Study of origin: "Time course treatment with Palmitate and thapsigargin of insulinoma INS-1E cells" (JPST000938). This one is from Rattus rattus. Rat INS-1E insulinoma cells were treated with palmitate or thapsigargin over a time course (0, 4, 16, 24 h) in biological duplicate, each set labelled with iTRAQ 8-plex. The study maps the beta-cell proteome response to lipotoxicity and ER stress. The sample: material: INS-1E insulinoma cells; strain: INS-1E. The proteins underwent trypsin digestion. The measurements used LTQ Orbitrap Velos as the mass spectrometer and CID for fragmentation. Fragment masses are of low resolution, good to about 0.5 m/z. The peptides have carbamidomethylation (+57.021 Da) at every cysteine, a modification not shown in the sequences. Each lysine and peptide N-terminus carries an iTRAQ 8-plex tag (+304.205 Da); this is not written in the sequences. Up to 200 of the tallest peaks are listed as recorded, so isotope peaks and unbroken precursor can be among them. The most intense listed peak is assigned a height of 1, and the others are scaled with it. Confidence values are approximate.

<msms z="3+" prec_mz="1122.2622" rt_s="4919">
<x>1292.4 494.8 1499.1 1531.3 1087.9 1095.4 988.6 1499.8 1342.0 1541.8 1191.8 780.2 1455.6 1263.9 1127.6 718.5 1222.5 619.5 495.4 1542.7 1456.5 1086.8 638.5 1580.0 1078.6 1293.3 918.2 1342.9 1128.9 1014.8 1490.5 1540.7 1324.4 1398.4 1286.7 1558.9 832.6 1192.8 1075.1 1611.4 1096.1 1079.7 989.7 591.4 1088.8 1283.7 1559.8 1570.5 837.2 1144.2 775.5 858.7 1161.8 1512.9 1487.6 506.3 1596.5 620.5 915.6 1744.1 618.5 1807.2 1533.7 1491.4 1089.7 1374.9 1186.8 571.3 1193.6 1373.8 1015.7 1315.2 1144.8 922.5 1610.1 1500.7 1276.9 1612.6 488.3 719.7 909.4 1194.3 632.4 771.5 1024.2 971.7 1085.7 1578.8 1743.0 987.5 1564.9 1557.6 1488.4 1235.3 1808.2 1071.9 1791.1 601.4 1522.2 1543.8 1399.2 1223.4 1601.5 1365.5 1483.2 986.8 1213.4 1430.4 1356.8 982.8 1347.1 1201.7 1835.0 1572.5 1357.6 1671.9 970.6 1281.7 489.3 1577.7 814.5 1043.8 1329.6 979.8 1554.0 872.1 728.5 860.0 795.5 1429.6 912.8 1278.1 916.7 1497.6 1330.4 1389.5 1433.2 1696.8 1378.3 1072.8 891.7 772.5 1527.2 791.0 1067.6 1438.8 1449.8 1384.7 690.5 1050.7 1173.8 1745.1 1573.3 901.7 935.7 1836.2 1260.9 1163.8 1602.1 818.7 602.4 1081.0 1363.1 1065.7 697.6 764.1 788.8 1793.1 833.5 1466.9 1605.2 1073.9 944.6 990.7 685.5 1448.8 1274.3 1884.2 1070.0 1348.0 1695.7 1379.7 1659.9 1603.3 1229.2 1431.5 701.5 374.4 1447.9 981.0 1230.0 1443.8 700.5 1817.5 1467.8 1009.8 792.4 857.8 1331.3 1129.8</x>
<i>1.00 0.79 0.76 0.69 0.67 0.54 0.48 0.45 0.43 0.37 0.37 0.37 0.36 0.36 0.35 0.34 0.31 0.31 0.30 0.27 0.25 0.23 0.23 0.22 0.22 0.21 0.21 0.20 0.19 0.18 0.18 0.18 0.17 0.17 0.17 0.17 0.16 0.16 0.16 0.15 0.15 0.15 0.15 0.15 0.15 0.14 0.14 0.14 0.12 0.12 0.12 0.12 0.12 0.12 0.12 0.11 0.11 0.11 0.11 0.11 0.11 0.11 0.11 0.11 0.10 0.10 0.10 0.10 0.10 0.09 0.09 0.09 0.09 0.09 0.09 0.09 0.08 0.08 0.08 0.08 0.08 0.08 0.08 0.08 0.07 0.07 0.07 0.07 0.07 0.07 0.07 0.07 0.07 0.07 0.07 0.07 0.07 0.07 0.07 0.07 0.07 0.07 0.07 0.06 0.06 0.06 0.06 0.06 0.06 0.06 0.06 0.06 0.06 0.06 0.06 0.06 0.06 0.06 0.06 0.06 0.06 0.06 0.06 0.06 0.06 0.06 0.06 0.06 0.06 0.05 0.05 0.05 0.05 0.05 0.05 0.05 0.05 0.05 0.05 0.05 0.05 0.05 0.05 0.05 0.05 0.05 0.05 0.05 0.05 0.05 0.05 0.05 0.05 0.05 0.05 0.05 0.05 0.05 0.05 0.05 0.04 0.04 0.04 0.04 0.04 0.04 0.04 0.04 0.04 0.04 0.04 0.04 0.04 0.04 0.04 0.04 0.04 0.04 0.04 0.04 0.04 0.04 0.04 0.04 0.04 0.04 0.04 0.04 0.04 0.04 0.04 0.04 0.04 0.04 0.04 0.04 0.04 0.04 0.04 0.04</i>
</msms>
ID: SNLVGM(ox)GVIPLEYLPGETADSLGLTGRER, 99%
Modifications: oxidation on M6
Monoisotopic mass: 3363.7651 Da
Precursor mass error: -0.1 ppm
Explained intensity: 32%
Cleavages seen: 16 of 28
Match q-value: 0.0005
Protein match: Cytoplasmic aconitate hydratase (Aco1, Q63270)
Residues: 806-834
Interpreted peaks: 618.5 is y5, 988.6 is y9, 494.8 is y9^2, 638.5 is y12^2, 1558.9 is y15, 780.2 is y15^2, 1671.9 is y16, 1835.0 is y17, 918.2 is y17^2, 1087.9 is y20^2, 1144.2 is y21^2, 1222.5 is y23^2, 1324.4 is y25^2, 1373.8 is y26^2, 1487.6 is y28^2, 506.3 is b2, 619.5 is b3, 718.5 is b4, 775.5 is b5, 922.5 is b6, 1078.6 is b8, 1191.8 is b9, 1096.1 is b18^2, 1531.3 is b27^2, 970.6 is y9-H2O, 1085.7 is y10-H2O, 1286.7 is y24-H2O^2, 1315.2 is y25-H2O^2, 700.5 is b4-H2O, 1512.9 is b12-H2O, 591.4 is a3, 620.5 is b3+i, 989.7 is y9+i, 1079.7 is b8+i, 1192.8 is b9+i, 1559.8 is y15+i, 1836.2 is y17+i